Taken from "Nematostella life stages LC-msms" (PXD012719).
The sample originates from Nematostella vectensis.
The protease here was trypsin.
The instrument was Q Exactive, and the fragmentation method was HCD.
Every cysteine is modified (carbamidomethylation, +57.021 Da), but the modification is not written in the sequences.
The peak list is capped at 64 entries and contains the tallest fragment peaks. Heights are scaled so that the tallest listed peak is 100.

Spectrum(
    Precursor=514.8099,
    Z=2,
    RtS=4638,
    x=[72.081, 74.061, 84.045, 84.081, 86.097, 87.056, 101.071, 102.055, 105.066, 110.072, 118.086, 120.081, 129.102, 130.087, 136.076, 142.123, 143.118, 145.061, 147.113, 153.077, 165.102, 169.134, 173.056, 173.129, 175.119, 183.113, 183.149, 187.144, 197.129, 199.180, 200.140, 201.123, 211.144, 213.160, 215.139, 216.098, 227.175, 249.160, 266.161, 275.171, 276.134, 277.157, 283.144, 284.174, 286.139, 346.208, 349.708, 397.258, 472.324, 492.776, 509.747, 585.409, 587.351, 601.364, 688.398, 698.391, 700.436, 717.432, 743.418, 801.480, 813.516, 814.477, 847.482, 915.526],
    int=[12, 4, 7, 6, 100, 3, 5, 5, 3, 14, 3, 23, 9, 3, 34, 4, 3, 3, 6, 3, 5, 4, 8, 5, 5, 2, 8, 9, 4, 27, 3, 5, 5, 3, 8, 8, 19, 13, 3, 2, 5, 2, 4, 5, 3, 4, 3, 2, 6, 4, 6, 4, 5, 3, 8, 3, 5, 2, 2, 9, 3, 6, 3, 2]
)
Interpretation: LTNDLALIR [99%]
Modifications: none
Chemical formula: C45H81N13O14
Precursor error: +2.6 ppm
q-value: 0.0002
From protein: Peptidase S1 domain-containing protein (NEMVEDRAFT_v1g85993, A7RLC0)
Protein positions: 106-114
Protein's organism: Nematostella vectensis
Precursor neutral mass: 1027.605 Da
Marked peaks:
  74.061 imm(T)
  86.097 imm(L/I)
  87.056 imm(N)
  175.119 y1
  187.144 a2
  197.129 b2-H2O
  215.139 b2
  472.324 y4
  585.409 y5
  700.436 y6
  814.477 y7
  915.526 y8